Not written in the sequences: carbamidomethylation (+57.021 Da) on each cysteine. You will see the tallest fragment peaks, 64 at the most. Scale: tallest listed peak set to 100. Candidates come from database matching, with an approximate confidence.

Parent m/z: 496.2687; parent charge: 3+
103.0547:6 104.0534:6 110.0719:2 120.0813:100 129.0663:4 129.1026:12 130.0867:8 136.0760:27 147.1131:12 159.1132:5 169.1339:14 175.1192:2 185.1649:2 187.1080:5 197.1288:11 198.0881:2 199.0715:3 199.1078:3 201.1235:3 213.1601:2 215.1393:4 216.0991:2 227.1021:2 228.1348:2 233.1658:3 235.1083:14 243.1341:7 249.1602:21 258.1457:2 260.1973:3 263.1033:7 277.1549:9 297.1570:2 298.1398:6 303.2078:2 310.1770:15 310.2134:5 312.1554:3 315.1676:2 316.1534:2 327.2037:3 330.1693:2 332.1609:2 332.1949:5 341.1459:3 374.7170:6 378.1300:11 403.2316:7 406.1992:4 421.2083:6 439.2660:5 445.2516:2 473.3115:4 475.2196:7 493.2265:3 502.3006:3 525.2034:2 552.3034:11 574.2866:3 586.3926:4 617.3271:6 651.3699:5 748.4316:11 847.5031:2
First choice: YIESVFPVLEYK (confidence 99%)
Modified residues: none
Molecular formula: C73H107N13O20
Calculated mass: 1485.7755 Da
Error: +5.9 ppm
Intensity explained: 72%
Bonds covered: 8 of 11
Residues the ladder does not order: Y1-I2, V5-F6, L9-E10
Labelled peaks:
ion	m/z
immonium F	120.08
y1-H2O	129.10
y1-NH3	130.09
immonium Y	136.08
y1	147.11
int(SV-CO)	159.11
int(PV-CO)	169.13
int(VL-CO)	185.16
int(SV)	187.11
int(PV)	197.13
int(VL)	213.16
int(IE-CO)	215.14
int(IE)	243.13
a2	249.16
b2	277.15
int(ESV-H2O)	298.14
y2	310.18
int(PVL)	310.21
int(IES-H2O)	312.16
int(ESV)	316.15
int(IES)	330.17
y6++	374.72
b3	406.20
y3-H2O	421.21
b4-H2O	475.22
b4	493.23
y4	552.30
b5-H2O	574.29
y5	651.37
y6	748.43

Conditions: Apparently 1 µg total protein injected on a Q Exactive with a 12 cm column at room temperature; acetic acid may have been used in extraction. Digestion: trypsin. Acquired with HCD fragmentation.